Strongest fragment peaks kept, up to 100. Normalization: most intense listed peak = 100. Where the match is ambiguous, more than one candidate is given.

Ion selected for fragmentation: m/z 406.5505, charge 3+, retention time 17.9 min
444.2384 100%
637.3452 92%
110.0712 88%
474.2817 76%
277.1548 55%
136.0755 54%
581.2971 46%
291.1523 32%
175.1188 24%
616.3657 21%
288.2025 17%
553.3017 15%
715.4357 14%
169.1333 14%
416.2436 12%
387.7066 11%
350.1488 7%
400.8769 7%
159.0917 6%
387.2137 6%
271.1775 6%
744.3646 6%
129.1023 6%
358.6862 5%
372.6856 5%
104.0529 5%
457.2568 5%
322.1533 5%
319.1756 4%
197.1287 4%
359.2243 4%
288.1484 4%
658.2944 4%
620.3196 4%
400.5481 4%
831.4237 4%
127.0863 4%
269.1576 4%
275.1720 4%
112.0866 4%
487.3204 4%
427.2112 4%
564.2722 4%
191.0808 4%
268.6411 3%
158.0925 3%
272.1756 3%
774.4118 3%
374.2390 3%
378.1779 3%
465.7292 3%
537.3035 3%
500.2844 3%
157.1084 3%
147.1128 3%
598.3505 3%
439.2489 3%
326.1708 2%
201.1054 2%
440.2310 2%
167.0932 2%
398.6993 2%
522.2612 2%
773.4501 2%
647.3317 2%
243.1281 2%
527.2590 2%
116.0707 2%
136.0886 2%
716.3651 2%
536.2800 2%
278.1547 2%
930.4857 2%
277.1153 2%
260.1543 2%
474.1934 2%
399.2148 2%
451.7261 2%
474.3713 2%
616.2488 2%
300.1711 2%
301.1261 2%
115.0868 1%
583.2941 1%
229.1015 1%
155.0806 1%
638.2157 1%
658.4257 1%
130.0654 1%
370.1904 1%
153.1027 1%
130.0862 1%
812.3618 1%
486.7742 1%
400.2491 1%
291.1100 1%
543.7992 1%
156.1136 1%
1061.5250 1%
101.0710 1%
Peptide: RMVGHYWLR
Estimated confidence: very high, 99%
Could also be: n/a
PTMs: none; Calculated monoisotopic mass: 1216.6288 Da; Precursor error: +0.7 ppm; Explained intensity: 75%; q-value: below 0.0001; Protein: Glucose-6-phosphate isomerase (pgi, B2UNS2); Measured neutral mass: 1216.630 Da
Peak annotations:
104.0529 → M immonium
110.0712 → H immonium
112.0866 → R-NH3 immonium
136.0755 → Y immonium
157.1084 → y_1-H2O
158.0925 → y_1-NH3
159.0917 → W immonium
175.1188 → y_1
260.1543 → a_2
271.1775 → y_2-NH3
272.1756 → int(WL-CO)
288.1484 → b_2
288.2025 → y_2
291.1523 → b_5++
300.1711 → int(WL)
319.1756 → y_4++
322.1533 → int(YW-CO)
350.1488 → int(YW)
359.2243 → a_3
370.1904 → b_3-NH3
372.6856 → b_6++
387.2137 → b_3
387.7066 → y_5++
400.5481 → precursor-H2O+++
400.8769 → precursor-NH3+++
416.2436 → a_4
427.2112 → b_4-NH3
444.2384 → b_4
457.2568 → y_3-NH3
465.7292 → b_7++
474.2817 → y_3
522.2612 → b_8++
553.3017 → a_5
564.2722 → b_5-NH3
581.2971 → b_5
620.3196 → y_4-NH3
637.3452 → y_4
716.3651 → a_6
744.3646 → b_6
774.4118 → y_5
831.4237 → y_6
930.4857 → y_7
1061.5250 → y_8

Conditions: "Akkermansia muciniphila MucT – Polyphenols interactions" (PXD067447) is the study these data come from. Biological source: Akkermansia muciniphila ATCC BAA-835. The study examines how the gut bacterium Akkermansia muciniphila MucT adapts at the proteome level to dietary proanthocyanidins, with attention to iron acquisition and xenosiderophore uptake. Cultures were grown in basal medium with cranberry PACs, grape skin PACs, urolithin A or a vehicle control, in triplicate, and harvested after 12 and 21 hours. Proteins were cut into peptides with trypsin. For these measurements the instrument was Orbitrap Exploris 480 and fragmentation was done by HCD.